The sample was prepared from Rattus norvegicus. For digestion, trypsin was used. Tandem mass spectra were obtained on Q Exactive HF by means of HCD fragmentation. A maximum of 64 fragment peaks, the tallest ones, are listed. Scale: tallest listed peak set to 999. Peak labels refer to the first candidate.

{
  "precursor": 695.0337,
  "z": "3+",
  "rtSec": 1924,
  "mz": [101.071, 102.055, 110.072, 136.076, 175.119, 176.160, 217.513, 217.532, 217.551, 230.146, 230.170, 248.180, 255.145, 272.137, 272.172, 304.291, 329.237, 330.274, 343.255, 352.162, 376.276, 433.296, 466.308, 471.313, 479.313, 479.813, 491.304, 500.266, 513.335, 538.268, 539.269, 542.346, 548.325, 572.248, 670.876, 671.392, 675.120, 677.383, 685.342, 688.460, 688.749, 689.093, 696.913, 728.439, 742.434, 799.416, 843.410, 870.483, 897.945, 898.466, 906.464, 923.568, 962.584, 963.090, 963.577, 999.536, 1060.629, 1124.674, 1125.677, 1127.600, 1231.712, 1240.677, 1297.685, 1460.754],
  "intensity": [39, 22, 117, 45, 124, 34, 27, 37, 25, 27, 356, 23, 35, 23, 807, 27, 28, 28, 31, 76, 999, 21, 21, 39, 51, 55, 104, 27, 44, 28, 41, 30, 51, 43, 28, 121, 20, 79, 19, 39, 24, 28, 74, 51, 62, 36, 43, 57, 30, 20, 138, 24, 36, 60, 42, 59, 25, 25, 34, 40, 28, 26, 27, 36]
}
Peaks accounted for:
mz,ion
175.12,y1 +R
272.17,y2 +P
843.41,y7
343.26,b1 +(+229.16)-L
471.31,b2 +Q
542.35,b3 +A
671.39,b4 +E
742.43,b5 +A
870.48,b6 +Q
999.54,b7 +E
1127.60,b8 +Q
1240.68,b9 +L
1297.69,b10 +G
1460.75,b11 +Y
799.42,b12++ +H
906.46,b14++ +VD
255.15,y2-NH3
897.95,b14-NH3++
352.16,HVD internal
101.07,immonium Q
102.06,immonium E
110.07,immonium H
136.08,immonium Y
230.17,cleaved tag
Putative IDs:
  (+229.16)-LQAEAQEQLGYHVDPR (0.99)
Modified residues: a TMT 6/10/11-plex tag on the N-terminus
Intensity explained: 50%
Bond coverage: 14 of 15
Order not shown by the fragments: V13-D14